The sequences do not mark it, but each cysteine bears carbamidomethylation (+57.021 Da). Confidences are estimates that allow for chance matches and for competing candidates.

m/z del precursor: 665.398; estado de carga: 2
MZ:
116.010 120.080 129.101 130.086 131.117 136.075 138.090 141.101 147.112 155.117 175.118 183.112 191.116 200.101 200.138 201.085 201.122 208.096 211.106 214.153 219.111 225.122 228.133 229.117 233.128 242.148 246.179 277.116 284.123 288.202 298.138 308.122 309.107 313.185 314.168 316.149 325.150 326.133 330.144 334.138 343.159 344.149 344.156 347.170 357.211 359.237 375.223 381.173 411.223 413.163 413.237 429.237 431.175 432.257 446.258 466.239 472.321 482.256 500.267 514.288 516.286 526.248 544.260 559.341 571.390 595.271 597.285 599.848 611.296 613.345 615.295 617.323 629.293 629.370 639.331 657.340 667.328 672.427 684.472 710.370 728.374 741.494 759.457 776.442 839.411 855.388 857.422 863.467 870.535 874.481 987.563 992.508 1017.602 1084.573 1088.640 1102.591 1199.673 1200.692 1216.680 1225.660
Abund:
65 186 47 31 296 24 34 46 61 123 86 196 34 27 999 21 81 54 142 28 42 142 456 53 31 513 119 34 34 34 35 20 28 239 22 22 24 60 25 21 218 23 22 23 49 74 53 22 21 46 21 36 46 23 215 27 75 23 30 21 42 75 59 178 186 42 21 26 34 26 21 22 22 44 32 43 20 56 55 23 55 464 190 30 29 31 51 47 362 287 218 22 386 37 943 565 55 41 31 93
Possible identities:
* LQAFEGIVIAIR	99%
PTMs: none | Molecular formula: C62H104N16O16 | Calculated mass: 1328.7816 Da | Backbone bonds with an ion: 10 of 11 | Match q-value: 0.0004 | Protein: Large ribosomal subunit protein bL19 (rplS, Q9KUF7) | Taxon: Vibrio cholerae | Order not shown by the fragments: L1-Q2
Assignments: imm(F) = 120.08; y1 = 175.12; a2 = 214.15; b2-NH3 = 225.12; b2 = 242.15; y2 = 288.20; b3 = 313.19; internal-FEG = 334.14; internal-QAF = 347.17; y3 = 359.24; y4 = 472.32; y5 = 571.39; y11-H2O^2+ = 599.85; b6-NH3 = 629.29; y6 = 684.47; y7 = 741.49; y8 = 870.54; y9 = 1017.60; y10 = 1088.64; y11-NH3 = 1199.67

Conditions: Species: Vibrio cholerae O1 biovar El Tor str. N16961. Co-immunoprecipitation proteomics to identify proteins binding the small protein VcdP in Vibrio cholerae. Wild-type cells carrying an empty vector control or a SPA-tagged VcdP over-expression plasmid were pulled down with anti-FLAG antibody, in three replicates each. Recorded for this sample: material: cell lysate immunoprecipitate; genotype: wild type with empty vector control; treatment: anti-FLAG pull-down; medium: LB; time: mid-log phase. Peptides were generated by digestion with trypsin. The measurements used Q Exactive Plus as the mass spectrometer and HCD for fragmentation.